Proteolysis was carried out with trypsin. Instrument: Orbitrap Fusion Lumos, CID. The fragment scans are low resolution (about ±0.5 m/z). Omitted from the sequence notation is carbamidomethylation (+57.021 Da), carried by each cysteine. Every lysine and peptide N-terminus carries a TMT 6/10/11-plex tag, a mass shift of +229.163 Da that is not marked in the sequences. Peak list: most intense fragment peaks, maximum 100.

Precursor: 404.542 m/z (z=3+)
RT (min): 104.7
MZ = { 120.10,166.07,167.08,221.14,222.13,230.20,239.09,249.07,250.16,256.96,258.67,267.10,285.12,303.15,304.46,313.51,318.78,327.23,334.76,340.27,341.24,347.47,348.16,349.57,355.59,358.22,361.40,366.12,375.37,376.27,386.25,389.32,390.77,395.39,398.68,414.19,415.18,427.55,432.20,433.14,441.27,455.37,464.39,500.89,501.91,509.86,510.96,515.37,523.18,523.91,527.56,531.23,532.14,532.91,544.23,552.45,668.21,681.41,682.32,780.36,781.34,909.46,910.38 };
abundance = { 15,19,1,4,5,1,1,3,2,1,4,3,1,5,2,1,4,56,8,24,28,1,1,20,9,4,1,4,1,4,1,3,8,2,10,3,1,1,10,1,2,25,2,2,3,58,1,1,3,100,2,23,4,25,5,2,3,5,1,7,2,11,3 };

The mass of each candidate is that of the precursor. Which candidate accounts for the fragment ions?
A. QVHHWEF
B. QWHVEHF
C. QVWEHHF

QWHVEHF, candidate B. Matched b and y ions per candidate: 5 for A, 16 for B and 8 for C.

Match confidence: almost certain, 99%
Assignments: 166.07 [y1]; 303.15 [y2]; 432.20 [y3]; 531.23 [y4]; 668.21 [y5]; 334.76 [y5++]; 358.22 [b1]; 544.23 [b2]; 681.41 [b3]; 341.24 [b3++]; 780.36 [b4]; 390.77 [b4++]; 909.46 [b5]; 455.37 [b5++]; 523.91 [b6++]; 349.57 [b6+++]; 414.19 [y3-H2O]; 398.68 [precursor-H2O+++]; 120.10 [imm(F)]; 415.18 [y3-H2O iso1]; 433.14 [y3 iso1]; 532.14 [y4 iso1]; 682.32 [b3 iso1]; 781.34 [b4 iso1]; 910.38 [b5 iso1]